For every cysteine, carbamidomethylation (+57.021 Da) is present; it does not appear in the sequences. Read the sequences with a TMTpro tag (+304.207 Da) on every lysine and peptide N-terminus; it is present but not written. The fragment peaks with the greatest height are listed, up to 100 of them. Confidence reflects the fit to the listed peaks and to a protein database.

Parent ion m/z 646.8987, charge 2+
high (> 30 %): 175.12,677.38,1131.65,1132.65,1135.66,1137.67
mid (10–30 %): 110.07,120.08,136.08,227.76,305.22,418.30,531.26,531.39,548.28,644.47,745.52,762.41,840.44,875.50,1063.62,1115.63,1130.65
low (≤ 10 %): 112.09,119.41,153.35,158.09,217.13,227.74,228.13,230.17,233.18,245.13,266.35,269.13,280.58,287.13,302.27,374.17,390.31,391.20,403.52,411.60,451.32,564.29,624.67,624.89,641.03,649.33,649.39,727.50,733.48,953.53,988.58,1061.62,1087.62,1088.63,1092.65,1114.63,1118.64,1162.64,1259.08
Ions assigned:
* 112.09 = imm R-NH3
* 120.08 = imm F
* 158.09 = y1-NH3
* 175.12 = y1
* 287.13 = y2-NH3
* 305.22 = intact tag
* 374.17 = int. PFE
* 390.31 = a1
* 418.30 = b1
* 531.26 = y4-NH3
* 531.39 = b2
* 548.28 = y4
* 644.47 = b3
* 649.33 = y5
* 727.50 = b4-H2O
* 745.52 = b4
* 762.41 = y6
* 875.50 = y7
Sequence: LILTPFER (almost certain, 98%)
Modified residues: only the fixed ones; Monoisotopic mass: 1291.7825 Da; Mass error: +0.3 ppm; Matched intensity: 30%; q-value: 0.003; Species: Homo sapiens; Residues whose order the peaks leave open: P5-E7

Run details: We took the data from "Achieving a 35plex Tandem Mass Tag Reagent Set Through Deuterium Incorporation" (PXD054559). Biological source: Homo sapiens. Sample details: material: cells. Cleavage enzyme: trypsin. These are HCD spectra.